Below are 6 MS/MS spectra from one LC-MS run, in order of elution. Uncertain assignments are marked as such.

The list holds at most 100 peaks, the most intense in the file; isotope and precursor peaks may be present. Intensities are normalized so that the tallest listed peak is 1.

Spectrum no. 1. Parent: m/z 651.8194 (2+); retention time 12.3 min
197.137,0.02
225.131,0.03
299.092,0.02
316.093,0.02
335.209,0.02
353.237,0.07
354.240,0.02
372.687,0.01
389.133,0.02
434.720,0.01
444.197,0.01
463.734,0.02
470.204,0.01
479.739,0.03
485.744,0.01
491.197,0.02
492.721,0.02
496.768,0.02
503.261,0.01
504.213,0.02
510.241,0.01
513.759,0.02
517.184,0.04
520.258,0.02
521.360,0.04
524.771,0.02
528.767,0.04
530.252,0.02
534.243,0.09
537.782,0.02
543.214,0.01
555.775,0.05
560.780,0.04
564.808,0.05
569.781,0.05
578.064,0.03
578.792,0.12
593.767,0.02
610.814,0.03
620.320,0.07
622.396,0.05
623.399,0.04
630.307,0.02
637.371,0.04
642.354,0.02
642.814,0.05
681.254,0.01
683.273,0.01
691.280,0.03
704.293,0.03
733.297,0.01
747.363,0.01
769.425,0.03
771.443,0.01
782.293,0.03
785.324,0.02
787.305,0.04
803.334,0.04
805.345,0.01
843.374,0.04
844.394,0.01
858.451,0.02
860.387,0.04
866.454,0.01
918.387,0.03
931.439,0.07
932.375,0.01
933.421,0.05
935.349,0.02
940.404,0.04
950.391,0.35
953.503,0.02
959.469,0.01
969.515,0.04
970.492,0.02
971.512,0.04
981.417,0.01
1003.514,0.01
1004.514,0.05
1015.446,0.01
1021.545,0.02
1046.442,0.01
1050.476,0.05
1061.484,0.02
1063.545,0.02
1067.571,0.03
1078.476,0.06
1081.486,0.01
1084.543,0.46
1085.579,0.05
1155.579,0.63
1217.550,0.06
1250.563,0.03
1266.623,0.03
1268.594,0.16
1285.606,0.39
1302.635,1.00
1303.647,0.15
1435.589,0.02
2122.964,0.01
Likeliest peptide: [Delta:H(2)C(2)]-VVKPATM[Oxidation]SNNAE [medium]
Precursor neutral mass: 1301.624 Da
Annotated peaks: p at 1302.635, b11 at 1155.579, b10 at 1084.543, y9 at 950.391, p+i at 1303.647, y10 at 1078.476, p-H2O²⁺ at 642.814, b11-NH3²⁺ at 569.781, b6 at 622.396, b6+i at 623.399, y5-NH3 at 517.184, b7 at 769.425, y7 at 782.293, int. PATM[Oxidation]S at 504.213, b9 at 970.492, y6 at 681.254, y9-H2O at 932.375, b9²⁺ at 485.744

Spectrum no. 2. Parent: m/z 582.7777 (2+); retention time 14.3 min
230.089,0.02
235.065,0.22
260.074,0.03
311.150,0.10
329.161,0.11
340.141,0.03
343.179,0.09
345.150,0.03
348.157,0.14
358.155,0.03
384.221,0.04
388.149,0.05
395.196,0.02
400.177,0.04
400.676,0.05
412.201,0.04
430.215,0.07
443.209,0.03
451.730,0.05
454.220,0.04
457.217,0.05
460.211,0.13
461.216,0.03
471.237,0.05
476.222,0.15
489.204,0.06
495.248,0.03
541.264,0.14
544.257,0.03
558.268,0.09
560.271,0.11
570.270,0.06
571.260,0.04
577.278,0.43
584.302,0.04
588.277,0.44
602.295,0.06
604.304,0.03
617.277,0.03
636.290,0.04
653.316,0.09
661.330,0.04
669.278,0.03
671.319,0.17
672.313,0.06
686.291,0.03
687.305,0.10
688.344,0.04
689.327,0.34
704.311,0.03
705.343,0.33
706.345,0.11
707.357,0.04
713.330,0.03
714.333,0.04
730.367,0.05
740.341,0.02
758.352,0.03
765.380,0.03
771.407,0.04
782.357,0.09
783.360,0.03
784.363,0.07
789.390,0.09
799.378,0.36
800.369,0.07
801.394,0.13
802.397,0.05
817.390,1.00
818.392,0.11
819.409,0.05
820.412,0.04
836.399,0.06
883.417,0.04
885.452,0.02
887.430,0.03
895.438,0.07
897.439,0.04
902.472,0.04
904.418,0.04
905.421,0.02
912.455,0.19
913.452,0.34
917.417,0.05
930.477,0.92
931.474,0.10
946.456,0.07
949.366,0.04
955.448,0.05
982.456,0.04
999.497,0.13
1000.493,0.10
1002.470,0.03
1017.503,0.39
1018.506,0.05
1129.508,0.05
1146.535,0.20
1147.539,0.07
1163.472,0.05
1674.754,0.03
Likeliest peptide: LSQMQTQISE [high]
Protein match: Keratin, type II cytoskeletal 1 (KRT1, P04264)
Taxon: Homo sapiens
Precursor neutral mass: 1163.541 Da
Order not shown by the fragments: L1-M4
Annotated peaks: b7 at 817.390, b8 at 930.477, b5 at 588.277, y5 at 577.278, b9 at 1017.503, b7-H2O at 799.378, b8-NH3 at 913.452, b6 at 689.327, y6 at 705.343, b8-H2O at 912.455, b6-H2O at 671.319, b9-H2O at 999.497, y6+i at 706.345, b7+i at 818.392, b9-H2O+i at 1000.493, b8+i at 931.474, a7 at 789.390, b7-NH3 at 800.369, b5-H2O at 570.270, b6-NH3 at 672.313, b9+i at 1018.506, a8 at 902.472, b5-NH3 at 571.260, a6 at 661.330

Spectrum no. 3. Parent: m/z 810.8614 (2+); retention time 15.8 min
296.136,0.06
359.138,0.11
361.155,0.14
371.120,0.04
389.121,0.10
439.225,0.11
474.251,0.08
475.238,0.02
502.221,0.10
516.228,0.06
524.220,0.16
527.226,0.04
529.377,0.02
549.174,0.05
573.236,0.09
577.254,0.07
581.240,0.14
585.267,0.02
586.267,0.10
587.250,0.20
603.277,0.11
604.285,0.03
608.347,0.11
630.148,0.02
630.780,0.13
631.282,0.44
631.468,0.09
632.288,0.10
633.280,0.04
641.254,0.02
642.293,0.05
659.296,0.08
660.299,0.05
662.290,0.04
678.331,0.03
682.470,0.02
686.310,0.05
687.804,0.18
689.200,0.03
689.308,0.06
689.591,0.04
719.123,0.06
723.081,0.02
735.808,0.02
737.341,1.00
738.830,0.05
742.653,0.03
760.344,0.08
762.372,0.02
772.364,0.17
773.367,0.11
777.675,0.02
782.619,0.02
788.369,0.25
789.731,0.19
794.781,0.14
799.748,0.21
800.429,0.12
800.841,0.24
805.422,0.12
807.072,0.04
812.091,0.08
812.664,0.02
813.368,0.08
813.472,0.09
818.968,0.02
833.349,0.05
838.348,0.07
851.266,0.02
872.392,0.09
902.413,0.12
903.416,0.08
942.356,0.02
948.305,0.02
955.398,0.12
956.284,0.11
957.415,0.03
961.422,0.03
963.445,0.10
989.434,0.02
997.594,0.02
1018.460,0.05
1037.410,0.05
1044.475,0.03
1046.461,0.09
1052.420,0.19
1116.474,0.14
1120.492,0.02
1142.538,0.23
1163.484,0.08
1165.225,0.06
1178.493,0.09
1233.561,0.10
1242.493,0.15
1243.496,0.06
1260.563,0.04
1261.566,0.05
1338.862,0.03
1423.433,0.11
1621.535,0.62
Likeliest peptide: no peptide assigned
Precursor neutral mass: 1619.708 Da

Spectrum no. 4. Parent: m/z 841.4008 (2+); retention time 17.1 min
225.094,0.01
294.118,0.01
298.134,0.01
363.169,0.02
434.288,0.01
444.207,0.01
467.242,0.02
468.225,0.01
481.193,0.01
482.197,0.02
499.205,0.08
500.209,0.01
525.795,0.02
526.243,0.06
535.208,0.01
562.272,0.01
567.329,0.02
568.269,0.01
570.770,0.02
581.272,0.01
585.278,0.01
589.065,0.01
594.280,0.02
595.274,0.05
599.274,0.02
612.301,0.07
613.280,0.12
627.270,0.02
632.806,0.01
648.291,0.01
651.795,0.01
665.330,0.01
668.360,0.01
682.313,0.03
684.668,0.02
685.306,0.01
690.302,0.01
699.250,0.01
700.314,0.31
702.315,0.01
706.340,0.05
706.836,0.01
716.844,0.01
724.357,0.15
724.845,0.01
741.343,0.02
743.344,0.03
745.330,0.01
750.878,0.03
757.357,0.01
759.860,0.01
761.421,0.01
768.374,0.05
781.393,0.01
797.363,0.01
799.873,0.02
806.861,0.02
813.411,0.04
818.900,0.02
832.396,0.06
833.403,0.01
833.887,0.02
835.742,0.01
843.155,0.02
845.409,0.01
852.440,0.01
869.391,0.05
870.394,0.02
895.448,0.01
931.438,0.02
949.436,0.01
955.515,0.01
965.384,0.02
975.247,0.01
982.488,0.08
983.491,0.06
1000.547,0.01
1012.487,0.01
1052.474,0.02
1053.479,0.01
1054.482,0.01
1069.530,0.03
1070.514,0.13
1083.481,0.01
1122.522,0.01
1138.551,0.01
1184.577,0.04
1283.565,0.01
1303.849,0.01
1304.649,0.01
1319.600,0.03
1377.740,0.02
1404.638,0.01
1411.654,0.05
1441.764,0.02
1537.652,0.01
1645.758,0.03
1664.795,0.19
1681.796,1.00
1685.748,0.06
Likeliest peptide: [Acetyl]-IDNNIEQISSYKSE [medium]
Precursor neutral mass: 1680.787 Da
Annotated peaks: p at 1681.796, y6 at 700.314, b12²⁺ at 724.357, y9 at 1070.514, y5 at 613.280, b4 at 499.205, b8 at 982.488, b5 at 612.301, p-H2O²⁺ at 832.396, y4 at 526.243, b8+i at 983.491, b5-NH3 at 595.274, y12 at 1411.654, y12²⁺ at 706.340, b7 at 869.391, y7 at 813.411, y6-H2O at 682.313, b9 at 1069.530, b11 at 1319.600, b9-NH3 at 1052.474, b4-NH3 at 482.197, b6 at 741.343, b7+i at 870.394, b5-H2O at 594.280, b4+i at 500.209, b9-NH3+i at 1053.479, b10-H2O at 1138.551, b9-NH3+2i at 1054.482, y12²⁺+i at 706.836

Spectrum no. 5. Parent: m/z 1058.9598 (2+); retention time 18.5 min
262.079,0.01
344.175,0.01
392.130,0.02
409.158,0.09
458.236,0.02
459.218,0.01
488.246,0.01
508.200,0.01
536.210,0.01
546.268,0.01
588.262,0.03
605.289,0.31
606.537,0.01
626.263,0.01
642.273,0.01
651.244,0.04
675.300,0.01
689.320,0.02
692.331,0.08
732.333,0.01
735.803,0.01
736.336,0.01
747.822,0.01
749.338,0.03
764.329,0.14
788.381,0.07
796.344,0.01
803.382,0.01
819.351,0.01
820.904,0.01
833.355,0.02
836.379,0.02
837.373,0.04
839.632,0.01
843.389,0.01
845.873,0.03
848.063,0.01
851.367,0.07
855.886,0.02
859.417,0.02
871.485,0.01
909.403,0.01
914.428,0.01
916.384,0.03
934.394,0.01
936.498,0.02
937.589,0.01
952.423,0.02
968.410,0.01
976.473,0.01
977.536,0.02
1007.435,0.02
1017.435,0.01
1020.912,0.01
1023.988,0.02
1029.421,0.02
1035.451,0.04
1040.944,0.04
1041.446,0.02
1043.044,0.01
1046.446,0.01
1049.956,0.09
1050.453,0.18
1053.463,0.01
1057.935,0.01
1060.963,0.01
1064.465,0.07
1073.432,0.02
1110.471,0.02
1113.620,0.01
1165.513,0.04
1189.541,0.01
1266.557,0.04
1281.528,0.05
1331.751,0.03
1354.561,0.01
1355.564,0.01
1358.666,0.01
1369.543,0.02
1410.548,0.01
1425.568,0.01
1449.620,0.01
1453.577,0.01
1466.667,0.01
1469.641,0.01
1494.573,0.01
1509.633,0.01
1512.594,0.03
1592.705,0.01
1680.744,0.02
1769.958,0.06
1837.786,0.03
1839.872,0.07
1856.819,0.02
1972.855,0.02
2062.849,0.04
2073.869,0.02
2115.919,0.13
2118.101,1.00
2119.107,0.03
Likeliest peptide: [Delta:H(2)C(2)]-AM[Oxidation]QYDLSTTGGNSGSPVFNE [medium]
Precursor neutral mass: 2115.905 Da
Annotated peaks: y5 at 605.289, p-NH3²⁺ at 1050.453, b6 at 764.329, p-H2O²⁺ at 1049.956, y6 at 692.331, b7 at 851.367, y11 at 1064.465, b12 at 1281.528, b5 at 651.244, y12 at 1165.513, b9-H2O at 1035.451, y13 at 1266.557, y7 at 749.338, b18-H2O at 1837.786, y5-NH3 at 588.262, y10 at 1007.435, y8 at 836.379, int. PVFN at 458.236, b8 at 952.423, b7-H2O at 833.355, b10 at 1110.471, a6 at 736.336, b14 at 1425.568, b8-H2O at 934.394, y15 at 1466.667, b9 at 1053.463, y15-NH3 at 1449.620, b4 at 536.210, y11-H2O at 1046.446, y6-NH3 at 675.300, y7-NH3 at 732.333, y8-NH3 at 819.351

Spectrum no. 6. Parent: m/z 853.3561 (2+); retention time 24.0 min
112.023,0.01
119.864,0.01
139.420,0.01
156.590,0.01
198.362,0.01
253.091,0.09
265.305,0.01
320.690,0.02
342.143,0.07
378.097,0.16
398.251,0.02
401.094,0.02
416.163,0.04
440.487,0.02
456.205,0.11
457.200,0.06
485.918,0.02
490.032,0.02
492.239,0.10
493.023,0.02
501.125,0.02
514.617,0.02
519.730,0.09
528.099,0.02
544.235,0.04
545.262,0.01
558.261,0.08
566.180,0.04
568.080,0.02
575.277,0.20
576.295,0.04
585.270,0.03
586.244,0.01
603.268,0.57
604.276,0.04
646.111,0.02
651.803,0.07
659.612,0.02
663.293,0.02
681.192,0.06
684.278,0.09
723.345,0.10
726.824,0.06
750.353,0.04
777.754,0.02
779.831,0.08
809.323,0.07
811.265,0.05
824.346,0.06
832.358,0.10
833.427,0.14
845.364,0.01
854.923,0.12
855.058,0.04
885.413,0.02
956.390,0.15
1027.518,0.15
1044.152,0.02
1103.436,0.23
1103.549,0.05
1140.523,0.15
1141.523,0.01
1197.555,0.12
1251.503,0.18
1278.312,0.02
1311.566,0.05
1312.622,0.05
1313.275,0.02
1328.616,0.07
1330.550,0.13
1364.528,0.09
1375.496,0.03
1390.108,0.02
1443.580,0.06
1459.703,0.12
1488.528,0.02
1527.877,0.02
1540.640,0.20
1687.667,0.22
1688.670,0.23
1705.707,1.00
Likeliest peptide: [Acetyl]-IDANFFKFDGMDDE [fairly high]
Protein match: Zinc finger CCCH domain-containing protein 15 homolog (F27D4.4, Q93618)
Taxon: Caenorhabditis elegans
Precursor neutral mass: 1704.698 Da
Order not shown by the fragments: I1-A3, K7-F8
Annotated peaks: p at 1705.707, b5 at 603.268, y9 at 1103.436, b13-H2O at 1540.640, a5 at 575.277, b9 at 1140.523, b10 at 1197.555, b4 at 456.205, y11 at 1364.528, b13²⁺ at 779.831, b11 at 1328.616, y6 at 681.192, b11-NH3 at 1311.566, b6 at 750.353, b5+i at 604.276, y5 at 566.180, b5-H2O at 585.270, b5-NH3 at 586.244, b9+i at 1141.523

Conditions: Material from Caenorhabditis elegans was analysed. The proteins were cleaved with Glu-C.